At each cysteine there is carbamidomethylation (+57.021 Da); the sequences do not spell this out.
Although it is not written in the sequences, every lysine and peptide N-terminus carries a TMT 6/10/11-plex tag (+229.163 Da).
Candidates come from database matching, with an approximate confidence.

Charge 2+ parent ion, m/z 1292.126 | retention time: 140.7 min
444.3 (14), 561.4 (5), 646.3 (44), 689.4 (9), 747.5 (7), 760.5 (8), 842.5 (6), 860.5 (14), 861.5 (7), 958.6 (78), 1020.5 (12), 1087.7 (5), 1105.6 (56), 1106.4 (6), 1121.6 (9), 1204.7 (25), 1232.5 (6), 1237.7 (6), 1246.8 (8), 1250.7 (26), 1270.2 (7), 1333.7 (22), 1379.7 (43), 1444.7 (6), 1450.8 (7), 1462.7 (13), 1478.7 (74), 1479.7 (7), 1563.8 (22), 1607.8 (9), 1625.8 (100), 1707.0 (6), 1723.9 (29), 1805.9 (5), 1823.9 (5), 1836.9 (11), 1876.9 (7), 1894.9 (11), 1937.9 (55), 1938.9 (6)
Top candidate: VDSDTLCTEEVFPTAGAGTDLR
Probability: 0.99
Lower-ranked matches: -
Calculated mass: 2582.2373 Da
Share of listed intensity explained: 97%
Bonds covered: 14 of 21
Protein match: NADH-ubiquinone oxidoreductase 75 kDa subunit, mitochondrial (NDUFS1, P28331)
Taxon: Homo sapiens
Peak identities: 444.3 = b2, 561.4 = y5, 646.3 = b4, 689.4 = y7, 747.5 = b5, 760.5 = y8, 842.5 = b6-H2O, 860.5 = b6, 861.5 = y9, 958.6 = y10, 1020.5 = b7, 1087.7 = y11-H2O, 1105.6 = y11, 1121.6 = b8, 1204.7 = y12, 1232.5 = b9-H2O, 1250.7 = b9, 1333.7 = y13, 1379.7 = b10, 1444.7 = y14-H2O, 1450.8 = a11, 1462.7 = y14, 1478.7 = b11, 1479.7 = b11 isotope, 1563.8 = y15, 1607.8 = b12-H2O, 1625.8 = b12, 1707.0 = y16-NH3, 1723.9 = y16, 1805.9 = b14-H2O, 1823.9 = b14, 1836.9 = y17, 1876.9 = b15-H2O, 1894.9 = b15, 1937.9 = y18, 1938.9 = y18 isotope

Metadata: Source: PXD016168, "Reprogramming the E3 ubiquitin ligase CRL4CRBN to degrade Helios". The sample is from Homo sapiens. Conditions of this sample: run type: fraction series; strain: Jurkat; material: cells; health: T-cell acute lymphoblastic leukemia cell line; time: 4 hours; tmt channels: vehicle (DMSO) x3, ALV1 1 µM, ALV2 1 µM; fraction: 22. Cleaved with trypsin. Spectra from Orbitrap Fusion Lumos, fragmentation method CID. Expect fragment mass errors of up to 0.5 m/z.